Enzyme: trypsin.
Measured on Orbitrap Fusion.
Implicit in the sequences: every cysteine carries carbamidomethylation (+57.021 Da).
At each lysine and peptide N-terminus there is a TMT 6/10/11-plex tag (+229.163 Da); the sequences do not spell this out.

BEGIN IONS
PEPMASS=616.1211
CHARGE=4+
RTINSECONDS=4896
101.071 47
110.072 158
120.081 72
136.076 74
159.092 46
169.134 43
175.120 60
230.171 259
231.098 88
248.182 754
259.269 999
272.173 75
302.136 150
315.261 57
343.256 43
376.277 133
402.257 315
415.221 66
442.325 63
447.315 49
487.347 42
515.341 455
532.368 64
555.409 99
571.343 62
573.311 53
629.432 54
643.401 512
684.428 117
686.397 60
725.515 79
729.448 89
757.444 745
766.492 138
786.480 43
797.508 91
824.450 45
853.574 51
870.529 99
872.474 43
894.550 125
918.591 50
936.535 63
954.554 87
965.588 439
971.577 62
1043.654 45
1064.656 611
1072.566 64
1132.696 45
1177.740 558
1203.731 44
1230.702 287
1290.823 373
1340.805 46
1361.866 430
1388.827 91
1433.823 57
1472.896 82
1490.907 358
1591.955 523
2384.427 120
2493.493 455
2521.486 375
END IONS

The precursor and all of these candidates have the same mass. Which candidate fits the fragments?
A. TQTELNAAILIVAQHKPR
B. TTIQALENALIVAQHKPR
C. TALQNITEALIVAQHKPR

Chosen: C (TALQNITEALIVAQHKPR).

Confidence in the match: almost certain, 99%
Explained peaks: 175.120 -> y1, 272.173 -> y2, 629.432 -> y3, 766.492 -> y4, 894.550 -> y5, 965.588 -> y6, 1064.656 -> y7, 1177.740 -> y8, 1290.823 -> y9, 1361.866 -> y10, 1490.907 -> y11, 1591.955 -> y12, 402.257 -> b2, 515.341 -> b3, 643.401 -> b4, 757.444 -> b5, 870.529 -> b6, 971.577 -> b7, 1472.896 -> y11-H2O, 954.554 -> b7-NH3, 487.347 -> a3, 729.448 -> a5, 231.098 -> internal TE, 302.136 -> internal TEA, 415.221 -> internal ITEA, 101.071 -> imm. Q, 110.072 -> imm. H, 230.171 -> tag ion